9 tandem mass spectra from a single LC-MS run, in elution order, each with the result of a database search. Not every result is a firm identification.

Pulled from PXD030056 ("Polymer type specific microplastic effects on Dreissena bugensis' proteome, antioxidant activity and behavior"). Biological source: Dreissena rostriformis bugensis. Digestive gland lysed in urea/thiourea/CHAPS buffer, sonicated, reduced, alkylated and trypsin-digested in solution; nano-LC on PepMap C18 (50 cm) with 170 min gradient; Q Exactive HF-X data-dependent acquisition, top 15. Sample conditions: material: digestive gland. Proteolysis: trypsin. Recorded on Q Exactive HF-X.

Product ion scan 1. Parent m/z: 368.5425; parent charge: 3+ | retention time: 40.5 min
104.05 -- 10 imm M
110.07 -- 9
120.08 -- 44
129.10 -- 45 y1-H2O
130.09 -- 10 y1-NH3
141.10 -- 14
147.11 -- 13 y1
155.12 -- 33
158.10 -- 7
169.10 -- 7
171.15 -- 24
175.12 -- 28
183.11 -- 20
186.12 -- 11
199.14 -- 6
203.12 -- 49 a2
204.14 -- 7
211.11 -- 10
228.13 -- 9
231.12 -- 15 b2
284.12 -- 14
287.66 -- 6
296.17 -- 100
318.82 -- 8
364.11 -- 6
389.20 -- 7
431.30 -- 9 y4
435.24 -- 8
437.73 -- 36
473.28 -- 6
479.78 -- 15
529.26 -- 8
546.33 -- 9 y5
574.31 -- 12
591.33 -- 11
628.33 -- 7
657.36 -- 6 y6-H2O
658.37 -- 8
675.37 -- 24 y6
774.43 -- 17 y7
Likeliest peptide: VMVVEDGKVK, almost certain
Precursor error: +0.0 ppm; Backbone bonds with an ion: 6 of 9

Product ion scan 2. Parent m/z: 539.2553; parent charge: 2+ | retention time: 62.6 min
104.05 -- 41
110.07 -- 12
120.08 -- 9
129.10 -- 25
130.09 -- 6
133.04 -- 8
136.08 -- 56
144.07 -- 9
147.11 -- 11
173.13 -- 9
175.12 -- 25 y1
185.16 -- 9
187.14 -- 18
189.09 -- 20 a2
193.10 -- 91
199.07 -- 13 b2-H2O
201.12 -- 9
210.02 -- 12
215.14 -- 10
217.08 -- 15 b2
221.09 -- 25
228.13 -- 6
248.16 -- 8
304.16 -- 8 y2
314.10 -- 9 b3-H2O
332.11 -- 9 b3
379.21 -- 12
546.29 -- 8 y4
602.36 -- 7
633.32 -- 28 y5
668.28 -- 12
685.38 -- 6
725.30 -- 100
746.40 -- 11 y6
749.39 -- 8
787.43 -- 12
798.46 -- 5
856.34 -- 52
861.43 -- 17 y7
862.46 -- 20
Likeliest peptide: DTDLSIEER, almost certain
Precursor error: -2.4 ppm; Backbone bonds with an ion: 6 of 8

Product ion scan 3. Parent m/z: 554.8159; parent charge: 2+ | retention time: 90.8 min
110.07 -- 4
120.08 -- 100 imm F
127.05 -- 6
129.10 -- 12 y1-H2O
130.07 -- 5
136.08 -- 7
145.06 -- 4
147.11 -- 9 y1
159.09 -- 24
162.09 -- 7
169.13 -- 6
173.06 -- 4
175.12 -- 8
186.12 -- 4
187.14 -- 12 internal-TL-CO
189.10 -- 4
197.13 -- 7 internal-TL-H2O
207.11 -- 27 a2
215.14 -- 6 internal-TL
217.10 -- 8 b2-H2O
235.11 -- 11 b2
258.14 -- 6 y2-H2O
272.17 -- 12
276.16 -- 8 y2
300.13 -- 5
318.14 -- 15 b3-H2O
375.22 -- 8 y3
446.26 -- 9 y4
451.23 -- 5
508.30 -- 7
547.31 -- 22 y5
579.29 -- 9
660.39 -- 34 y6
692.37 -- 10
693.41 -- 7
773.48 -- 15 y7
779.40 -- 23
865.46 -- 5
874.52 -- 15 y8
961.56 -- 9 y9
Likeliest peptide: FSTLLTAVEK, almost certain
Precursor error: -0.3 ppm; Backbone bonds with an ion: 9 of 9

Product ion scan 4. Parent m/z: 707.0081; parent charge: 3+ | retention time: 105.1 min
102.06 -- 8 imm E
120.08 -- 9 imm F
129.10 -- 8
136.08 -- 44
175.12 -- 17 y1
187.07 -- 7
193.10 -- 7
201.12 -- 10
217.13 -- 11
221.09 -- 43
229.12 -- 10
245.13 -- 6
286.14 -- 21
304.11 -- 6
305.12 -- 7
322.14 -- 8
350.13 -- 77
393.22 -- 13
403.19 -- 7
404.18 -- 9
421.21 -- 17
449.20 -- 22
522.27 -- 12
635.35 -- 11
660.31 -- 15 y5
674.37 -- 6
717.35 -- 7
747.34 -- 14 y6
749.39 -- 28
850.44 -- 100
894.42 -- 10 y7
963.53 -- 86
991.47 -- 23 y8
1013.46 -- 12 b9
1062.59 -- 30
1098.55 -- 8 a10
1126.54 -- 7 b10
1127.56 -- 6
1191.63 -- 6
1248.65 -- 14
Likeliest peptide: QGDREQELGLPFSPLC[Carbamidomethyl]DR with an M+2 precursor, highly likely
Backbone bonds with an ion: 6 of 17

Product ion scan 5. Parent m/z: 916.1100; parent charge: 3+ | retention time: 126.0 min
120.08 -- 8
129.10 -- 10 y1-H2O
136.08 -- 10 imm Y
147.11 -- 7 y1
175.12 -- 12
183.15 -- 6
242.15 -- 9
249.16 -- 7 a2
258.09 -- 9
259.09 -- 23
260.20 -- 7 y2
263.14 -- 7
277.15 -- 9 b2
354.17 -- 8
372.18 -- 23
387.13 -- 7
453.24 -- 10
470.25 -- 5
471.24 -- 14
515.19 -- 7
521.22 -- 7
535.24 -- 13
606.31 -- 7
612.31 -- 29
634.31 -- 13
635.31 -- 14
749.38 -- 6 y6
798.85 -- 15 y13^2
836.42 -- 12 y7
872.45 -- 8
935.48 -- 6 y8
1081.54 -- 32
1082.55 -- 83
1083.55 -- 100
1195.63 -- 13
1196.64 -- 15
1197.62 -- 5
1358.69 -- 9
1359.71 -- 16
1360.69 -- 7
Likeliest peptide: YLLQYQEPIPC[Carbamidomethyl]EQM[Oxidation]VSTLC[Carbamidomethyl]DLK with an M+2 precursor, more likely than not / YLLQYQEPIP[Oxidation]C[Carbamidomethyl]EQMVSTLC[Carbamidomethyl]DLK with an M+2 precursor, less likely

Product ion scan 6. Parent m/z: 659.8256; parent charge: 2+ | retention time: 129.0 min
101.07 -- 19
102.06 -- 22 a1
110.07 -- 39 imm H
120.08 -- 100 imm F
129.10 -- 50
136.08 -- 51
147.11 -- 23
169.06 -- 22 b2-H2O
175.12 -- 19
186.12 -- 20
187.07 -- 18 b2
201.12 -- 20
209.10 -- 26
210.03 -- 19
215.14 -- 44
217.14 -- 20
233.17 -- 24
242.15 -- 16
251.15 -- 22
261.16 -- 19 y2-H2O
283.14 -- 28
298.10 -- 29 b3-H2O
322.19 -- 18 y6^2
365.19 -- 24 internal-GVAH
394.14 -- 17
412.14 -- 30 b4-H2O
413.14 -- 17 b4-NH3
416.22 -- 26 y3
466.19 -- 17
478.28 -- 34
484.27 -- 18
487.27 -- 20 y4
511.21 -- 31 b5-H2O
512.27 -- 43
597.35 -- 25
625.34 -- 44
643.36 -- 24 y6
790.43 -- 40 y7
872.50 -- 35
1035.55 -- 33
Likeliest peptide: EGENVFGVAHIF, highly likely
Precursor error: +1.0 ppm; Backbone bonds with an ion: 5 of 11

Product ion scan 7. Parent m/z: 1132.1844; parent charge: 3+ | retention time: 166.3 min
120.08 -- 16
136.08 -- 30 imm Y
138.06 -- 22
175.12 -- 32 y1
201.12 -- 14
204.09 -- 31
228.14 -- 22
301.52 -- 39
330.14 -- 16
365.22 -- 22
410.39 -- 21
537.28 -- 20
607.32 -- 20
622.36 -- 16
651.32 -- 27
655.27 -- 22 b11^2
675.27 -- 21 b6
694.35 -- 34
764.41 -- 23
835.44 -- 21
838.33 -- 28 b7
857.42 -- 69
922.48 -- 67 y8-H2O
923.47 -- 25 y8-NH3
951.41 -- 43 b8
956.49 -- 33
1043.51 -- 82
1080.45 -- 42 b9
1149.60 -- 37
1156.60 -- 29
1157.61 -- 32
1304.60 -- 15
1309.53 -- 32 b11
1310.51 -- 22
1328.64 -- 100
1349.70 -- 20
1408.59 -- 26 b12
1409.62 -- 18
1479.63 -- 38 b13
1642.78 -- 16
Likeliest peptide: SRSDDNYLENDVAC[Carbamidomethyl]LSN[Deamidated]LGELSVYSMATLR with an M+1 precursor, more likely than not / SRSDDNYLENDVAC[Carbamidomethyl]LSNLGELSVYSMATLR with an M+2 precursor, less likely

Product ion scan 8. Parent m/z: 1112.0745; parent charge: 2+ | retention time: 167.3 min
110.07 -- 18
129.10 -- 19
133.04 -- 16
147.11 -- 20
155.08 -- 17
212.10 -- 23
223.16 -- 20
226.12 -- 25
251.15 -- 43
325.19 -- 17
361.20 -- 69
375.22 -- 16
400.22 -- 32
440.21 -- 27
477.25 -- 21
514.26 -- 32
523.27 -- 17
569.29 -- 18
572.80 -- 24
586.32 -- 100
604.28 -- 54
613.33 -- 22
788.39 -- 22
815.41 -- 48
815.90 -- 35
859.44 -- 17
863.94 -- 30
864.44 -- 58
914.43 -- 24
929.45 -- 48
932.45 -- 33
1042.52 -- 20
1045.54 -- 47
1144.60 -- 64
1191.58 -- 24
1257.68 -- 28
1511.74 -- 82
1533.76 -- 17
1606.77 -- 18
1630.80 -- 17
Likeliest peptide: no reliable match

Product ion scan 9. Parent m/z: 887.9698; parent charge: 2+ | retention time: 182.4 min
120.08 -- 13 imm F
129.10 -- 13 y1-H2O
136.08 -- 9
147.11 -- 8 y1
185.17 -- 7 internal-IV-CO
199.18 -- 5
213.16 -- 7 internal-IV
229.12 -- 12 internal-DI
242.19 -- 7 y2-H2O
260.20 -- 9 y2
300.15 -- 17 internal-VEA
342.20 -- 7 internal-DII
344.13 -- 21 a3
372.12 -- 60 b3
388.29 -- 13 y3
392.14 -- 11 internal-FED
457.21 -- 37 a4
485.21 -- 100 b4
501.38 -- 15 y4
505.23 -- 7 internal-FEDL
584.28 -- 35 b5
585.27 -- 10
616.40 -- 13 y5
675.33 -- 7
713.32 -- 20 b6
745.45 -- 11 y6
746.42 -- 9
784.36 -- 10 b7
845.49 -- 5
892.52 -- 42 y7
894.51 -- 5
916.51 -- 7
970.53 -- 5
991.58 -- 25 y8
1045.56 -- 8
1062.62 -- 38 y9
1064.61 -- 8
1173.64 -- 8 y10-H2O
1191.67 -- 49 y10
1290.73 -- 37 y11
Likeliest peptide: C[Pyro-carbamidomethyl]DIIVEAVFEDLKLK, more likely than not